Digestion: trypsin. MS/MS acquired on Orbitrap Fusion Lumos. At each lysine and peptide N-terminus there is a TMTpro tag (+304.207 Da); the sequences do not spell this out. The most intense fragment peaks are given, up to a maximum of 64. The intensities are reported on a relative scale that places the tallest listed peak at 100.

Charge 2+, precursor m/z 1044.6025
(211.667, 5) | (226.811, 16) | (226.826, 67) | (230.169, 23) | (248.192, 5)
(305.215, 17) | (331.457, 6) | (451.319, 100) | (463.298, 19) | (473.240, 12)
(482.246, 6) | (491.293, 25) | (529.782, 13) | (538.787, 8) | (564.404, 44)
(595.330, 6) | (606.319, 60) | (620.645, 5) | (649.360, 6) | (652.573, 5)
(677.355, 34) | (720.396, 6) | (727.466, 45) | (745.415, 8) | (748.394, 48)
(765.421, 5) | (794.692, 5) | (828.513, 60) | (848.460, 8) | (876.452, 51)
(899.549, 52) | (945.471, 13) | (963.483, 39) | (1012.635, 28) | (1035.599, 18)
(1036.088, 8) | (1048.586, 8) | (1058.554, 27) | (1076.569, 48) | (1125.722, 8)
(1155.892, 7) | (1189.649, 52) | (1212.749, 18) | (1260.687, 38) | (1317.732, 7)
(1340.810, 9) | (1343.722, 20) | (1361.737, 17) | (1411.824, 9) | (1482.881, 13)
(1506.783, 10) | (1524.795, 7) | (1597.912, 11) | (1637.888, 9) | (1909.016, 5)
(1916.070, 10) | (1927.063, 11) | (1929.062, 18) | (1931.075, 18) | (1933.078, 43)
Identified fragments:
* 451.319 = y1 +K
* 564.404 = y2 +I
* 727.466 = y3 +Y
* 828.513 = y4 +T
* 899.549 = y5 +A
* 1012.635 = y6 +L
* 1125.722 = y7 +L
* 1212.749 = y8 +S
* 1340.810 = y9 +Q
* 1482.881 = y11 +AA
* 1597.912 = y12 +D
* 491.293 = b1 +W
* 606.319 = b2 +D
* 677.355 = b3 +A
* 748.394 = b4 +A
* 876.452 = b5 +Q
* 963.483 = b6 +S
* 1076.569 = b7 +L
* 1189.649 = b8 +L
* 1260.687 = b9 +A
* 1361.737 = b10 +T
* 1524.795 = b11 +Y
* 1637.888 = b12 +I
* 945.471 = b6-H2O
* 1058.554 = b7-H2O
* 1343.722 = b10-H2O
* 1506.783 = b11-H2O
* 463.298 = a1
* 649.360 = a3
* 720.396 = a4
* 848.460 = a5
* 1035.599 = precursor-H2O^2+
* 1036.088 = precursor-NH3^2+
* 305.215 = tag ion
Suggested sequence: WDAAQSLLATYIK
P(correct): 99%
Mods: only the fixed ones
Backbone bonds with an ion: 12 of 12
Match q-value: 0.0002
Stretches of unproven order: none